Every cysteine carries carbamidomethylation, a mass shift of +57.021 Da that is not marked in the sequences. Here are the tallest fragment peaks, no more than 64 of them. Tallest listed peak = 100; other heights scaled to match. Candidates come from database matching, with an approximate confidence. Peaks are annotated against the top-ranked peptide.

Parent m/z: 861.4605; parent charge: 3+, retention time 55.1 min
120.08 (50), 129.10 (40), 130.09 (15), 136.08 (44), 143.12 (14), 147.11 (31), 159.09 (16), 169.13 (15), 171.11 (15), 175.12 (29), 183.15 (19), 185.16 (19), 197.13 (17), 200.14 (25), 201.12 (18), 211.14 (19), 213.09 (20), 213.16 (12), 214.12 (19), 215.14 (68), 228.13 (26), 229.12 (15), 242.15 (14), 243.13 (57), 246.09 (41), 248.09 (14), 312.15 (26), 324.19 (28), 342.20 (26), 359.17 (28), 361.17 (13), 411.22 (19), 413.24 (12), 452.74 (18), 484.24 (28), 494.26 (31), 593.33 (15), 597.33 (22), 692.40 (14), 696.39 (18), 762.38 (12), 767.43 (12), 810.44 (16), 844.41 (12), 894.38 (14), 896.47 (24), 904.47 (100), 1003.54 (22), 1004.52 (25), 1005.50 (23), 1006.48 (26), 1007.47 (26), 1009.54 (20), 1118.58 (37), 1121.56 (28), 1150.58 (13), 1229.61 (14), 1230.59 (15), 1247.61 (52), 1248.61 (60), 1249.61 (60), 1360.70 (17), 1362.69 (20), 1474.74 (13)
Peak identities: 120.08 [immonium F], 129.10 [y1-H2O], 130.09 [y1-NH3], 143.12 [int VA-CO], 147.11 [y1], 169.13 [int VP-CO], 171.11 [int VA], 183.15 [int PL-CO], 185.16 [int IV-CO], 197.13 [int VP], 200.14 [int NI-CO], 201.12 [int LS], 211.14 [int PL], 213.09 [int PD], 213.16 [int IV], 214.12 [int VN], 215.14 [a2], 228.13 [int NI], 243.13 [b2], 312.15 [int DVP], 324.19 [b3-H2O], 342.20 [b3], 411.22 [int VPDV], 413.24 [b4], 452.74 [y8^2+], 484.24 [int PLSGE], 494.26 [y4], 593.33 [y5], 597.33 [int PLSGEI], 692.40 [y6], 767.43 [b8], 896.47 [b9], 904.47 [y8], 1003.54 [y9], 1009.54 [b10], 1118.58 [y10], 1229.61 [y11-H2O], 1230.59 [y11-NH3], 1247.61 [y11], 1248.61 [y11 isotope], 1249.61 [y11 2nd isotope], 1360.70 [y12], 1474.74 [y13]
Best match: EIVAPLSGEIVNIEDVPDVVFAEK (very strong)
Molecular formula: C117H188N26O39
Theoretical neutral mass: 2581.3527 Da
Intensity explained: 73%
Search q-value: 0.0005
Observed mass: 2581.360 Da
Termini: one end was not made by the enzyme
Order not shown by the fragments: E1-I2, P5-G8, P17-D18, F21-E23

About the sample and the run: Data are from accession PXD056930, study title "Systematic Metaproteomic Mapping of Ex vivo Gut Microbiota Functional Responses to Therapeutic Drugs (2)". The sample: organism: human gut metagenome; material: feces (ex vivo cultured gut microbiota). Proteolysis: trypsin. The spectra come from Orbitrap Exploris 480, and fragmentation was by HCD.